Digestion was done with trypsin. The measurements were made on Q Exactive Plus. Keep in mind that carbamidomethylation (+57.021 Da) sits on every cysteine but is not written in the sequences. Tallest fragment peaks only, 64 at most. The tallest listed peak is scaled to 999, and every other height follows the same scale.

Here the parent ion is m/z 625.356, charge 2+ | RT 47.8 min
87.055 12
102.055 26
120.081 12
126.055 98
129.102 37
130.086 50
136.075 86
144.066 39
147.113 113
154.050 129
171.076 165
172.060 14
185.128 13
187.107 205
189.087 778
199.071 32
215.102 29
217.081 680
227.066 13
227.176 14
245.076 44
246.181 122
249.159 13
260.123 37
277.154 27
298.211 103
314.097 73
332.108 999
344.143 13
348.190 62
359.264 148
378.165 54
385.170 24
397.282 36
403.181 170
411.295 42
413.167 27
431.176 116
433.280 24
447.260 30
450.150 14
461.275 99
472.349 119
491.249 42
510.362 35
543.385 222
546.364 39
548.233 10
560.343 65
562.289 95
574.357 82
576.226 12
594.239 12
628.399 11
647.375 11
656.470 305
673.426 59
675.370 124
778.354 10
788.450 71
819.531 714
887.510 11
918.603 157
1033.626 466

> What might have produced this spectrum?
1. SEDVYLALLVK	0.99

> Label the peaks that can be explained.
332.108 (b3+), 189.087 (a2+), 819.531 (y7+), 217.081 (b2+), 1033.626 (y9+), 656.470 (y6+), 543.385 (y5+), 187.107 (DV-CO internal), 403.181 (a4+), 918.603 (y8+), 359.264 (y3+), 246.181 (y2+), 472.349 (y4+), 431.176 (b4+), 147.113 (y1+), 298.211 (LAL internal), 461.275 (YLAL internal), 136.075 (imm. Y), 314.097 (b3-H2O+), 348.190 (YLA internal), 378.165 (DVY internal), 130.086 (y1-NH3+), 245.076 (ED internal), 411.295 (LALL internal), 491.249 (DVYL internal), 129.102 (y1-H2O+), 397.282 (ALLV internal), 199.071 (b2-H2O+), 447.260 (VYLA internal), 215.102 (DV internal), 277.154 (YL internal), 413.167 (b4-H2O+), 102.055 (imm. E), 227.176 (LL internal), 185.128 (LA internal), 249.159 (YL-CO internal), 344.143 (EDV internal), 227.066 (ED-H2O internal), 594.239 (b5+), 576.226 (b5-H2O+), 778.354 (b7+)

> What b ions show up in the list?
b2, b3, b4, b5 and b7.

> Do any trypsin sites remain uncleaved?
The peptide contains none.

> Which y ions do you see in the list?
y1, y2, y3, y4, y5, y6, y7, y8 and y9.